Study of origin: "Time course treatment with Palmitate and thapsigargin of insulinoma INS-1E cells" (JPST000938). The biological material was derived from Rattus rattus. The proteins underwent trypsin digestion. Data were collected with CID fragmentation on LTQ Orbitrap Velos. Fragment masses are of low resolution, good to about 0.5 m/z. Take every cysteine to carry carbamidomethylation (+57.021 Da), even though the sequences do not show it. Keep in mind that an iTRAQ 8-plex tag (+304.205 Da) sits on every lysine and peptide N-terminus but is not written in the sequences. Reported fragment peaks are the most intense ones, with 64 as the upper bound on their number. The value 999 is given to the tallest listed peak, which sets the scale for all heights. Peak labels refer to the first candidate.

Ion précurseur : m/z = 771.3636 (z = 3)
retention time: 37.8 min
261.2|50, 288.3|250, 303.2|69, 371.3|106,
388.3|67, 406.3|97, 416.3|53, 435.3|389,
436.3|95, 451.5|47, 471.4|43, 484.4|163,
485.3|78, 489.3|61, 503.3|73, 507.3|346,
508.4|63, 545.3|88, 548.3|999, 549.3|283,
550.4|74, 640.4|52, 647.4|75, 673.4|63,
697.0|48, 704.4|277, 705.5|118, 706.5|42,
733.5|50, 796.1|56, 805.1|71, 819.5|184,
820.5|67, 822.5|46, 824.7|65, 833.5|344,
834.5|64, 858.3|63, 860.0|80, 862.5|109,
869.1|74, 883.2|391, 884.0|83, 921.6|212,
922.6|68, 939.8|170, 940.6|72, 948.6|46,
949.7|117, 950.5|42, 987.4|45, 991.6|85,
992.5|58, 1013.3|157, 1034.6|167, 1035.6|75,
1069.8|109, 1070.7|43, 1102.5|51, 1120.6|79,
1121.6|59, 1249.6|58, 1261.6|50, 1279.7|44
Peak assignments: 288.3: y2, 435.3: y3, 548.3: y4, 647.4: y5, 704.4: y6, 819.5: y7, 948.6: y8, 406.3: b1, 507.3: b2, 733.5: b4, 862.5: b5, 991.6: b6, 1120.6: b7, 1249.6: b8, 805.1: b11++, 833.5: b12++, 883.2: b13++, 939.8: b14++, 1013.3: b15++, 1069.8: b16++, 489.3: b2-H2O, 1102.5: b7-H2O, 436.3: y3 iso1, 508.4: b2 iso1, 549.3: y4 iso1, 705.5: y6 iso1, 820.5: y7 iso1, 992.5: b6 iso1, 1121.6: b7 iso1
Proposed peptide: TTPEEEEEDEDGVIM[Oxidation]IR 0.99
Mods: oxidation on M15; Formula: C88[13C]7H154N23[15N]O40S; Theoretical neutral mass: 2311.0680 Da; Precursor mass error: +0.4 ppm; Share of listed intensity explained: 67%; Precursor neutral mass: 2311.069 Da